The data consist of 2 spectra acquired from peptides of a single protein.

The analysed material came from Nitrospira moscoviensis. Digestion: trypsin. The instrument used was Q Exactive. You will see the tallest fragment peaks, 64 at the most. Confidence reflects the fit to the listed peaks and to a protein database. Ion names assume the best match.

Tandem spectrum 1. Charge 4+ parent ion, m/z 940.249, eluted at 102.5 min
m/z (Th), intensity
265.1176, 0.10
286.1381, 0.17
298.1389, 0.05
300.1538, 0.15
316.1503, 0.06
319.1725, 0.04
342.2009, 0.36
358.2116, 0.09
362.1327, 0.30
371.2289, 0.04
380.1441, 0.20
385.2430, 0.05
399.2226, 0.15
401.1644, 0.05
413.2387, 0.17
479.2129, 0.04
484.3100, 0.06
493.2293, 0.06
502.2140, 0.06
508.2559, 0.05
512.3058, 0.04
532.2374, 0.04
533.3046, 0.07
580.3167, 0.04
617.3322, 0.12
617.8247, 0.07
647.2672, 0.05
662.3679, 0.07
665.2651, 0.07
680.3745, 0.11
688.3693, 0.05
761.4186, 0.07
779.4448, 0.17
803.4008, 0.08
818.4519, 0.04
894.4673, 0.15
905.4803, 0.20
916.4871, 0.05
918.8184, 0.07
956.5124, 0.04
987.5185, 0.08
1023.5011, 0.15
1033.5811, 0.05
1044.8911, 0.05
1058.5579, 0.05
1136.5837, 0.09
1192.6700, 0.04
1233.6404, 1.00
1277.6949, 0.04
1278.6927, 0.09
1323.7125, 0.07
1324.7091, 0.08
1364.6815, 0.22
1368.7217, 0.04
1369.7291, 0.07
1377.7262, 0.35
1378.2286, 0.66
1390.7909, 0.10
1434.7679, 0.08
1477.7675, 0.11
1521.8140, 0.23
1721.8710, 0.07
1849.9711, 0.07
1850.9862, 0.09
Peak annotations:
y3 319.1725
y5 533.3046
y6 680.3745
y7 779.4448
y8 894.4673
y9 1023.5011
y10 1136.5837
y11 1233.6404
y11(2+) 617.3322
y12 1364.6815
y13 1477.7675
y15 1721.8710
y16 1849.9711
y22(2+) 1278.6927
y24(2+) 1377.7262
y24(3+) 918.8184
y25(3+) 956.5124
b3 342.2009
b4 413.2387
b5 512.3058
y6-18 662.3679
y7-18 761.4186
y16-18(2+) 916.4871
y24-18(2+) 1368.7217
b19-18(2+) 1058.5579
a4 385.2430
a5 484.3100
int. TY 265.1176
int. DAV 286.1381
int. VDT-18 298.1389
int. LDA 300.1538
int. VDT 316.1503
int. PFL 358.2116
int. DTY-18 362.1327
int. DTY 380.1441
int. LDAV 399.2226
int. DAVD 401.1644
int. VDTY 479.2129
int. DTYI 493.2293
int. PTPQR 580.3167
y24(2+)+i 1378.2286
y16+i 1850.9862
Likeliest peptide: LLDAVDTYIPTPQRPIDKPFLMPIEDVFTISGR - 0.99

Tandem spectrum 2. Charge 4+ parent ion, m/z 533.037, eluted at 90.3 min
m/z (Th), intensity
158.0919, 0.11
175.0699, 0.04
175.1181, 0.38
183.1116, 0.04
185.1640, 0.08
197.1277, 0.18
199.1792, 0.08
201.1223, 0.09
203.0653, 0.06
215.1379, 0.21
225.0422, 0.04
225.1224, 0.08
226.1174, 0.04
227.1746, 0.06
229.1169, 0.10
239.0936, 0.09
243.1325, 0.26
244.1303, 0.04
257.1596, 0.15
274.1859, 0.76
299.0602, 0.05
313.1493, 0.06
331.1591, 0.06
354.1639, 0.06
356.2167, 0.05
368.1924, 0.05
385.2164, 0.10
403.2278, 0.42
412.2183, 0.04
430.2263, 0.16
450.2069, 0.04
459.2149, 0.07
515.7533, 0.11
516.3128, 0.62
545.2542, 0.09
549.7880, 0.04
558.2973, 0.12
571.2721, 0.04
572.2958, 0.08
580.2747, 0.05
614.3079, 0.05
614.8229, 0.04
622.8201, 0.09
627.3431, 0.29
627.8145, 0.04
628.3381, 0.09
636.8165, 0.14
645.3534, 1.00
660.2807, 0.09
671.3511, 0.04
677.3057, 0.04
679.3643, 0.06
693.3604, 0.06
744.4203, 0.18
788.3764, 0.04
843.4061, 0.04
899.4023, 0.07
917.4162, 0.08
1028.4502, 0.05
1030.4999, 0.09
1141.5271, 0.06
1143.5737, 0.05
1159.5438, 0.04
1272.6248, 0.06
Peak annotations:
y1 175.1181
y2 274.1859
y3 403.2278
y4 516.3128
y5 645.3534
y6 744.4203
b2 203.0653
b3 331.1591
b4 430.2263
b5 545.2542
b6 660.2807
b7 788.3764
b8 917.4162
b8(2+) 459.2149
b9 1030.4999
b9(2+) 515.7533
b10 1143.5737
b10(2+) 572.2958
b11 1272.6248
b11(2+) 636.8165
b12(2+) 693.3604
y1-17 158.0919
y2-17 257.1596
y3-18 385.2164
y5-18 627.3431
b3-18 313.1493
b4-18 412.2183
b8-18 899.4023
b8-18(2+) 450.2069
b11-18(2+) 627.8145
a2 175.0699
int. LL-28 199.1792
int. VE-28 201.1223
int. EL-28 215.1379
int. EL-18 225.1224
int. LL 227.1746
int. VE 229.1169
int. EL 243.1325
int. DK 244.1303
int. ELL 356.2167
Likeliest peptide: SDKVDDKELLELVELEVR - 0.99

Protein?
Elongation factor Tu (tufB, A0A0K2G9S8).

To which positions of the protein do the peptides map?
SDKVDDKELLELVELEVR (143-160), LLDAVDTYIPTPQRPIDKPFLMPIEDVFTISGR (199-231).

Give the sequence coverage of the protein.
Residues covered: 51; residues in the protein: 401; coverage: 13%.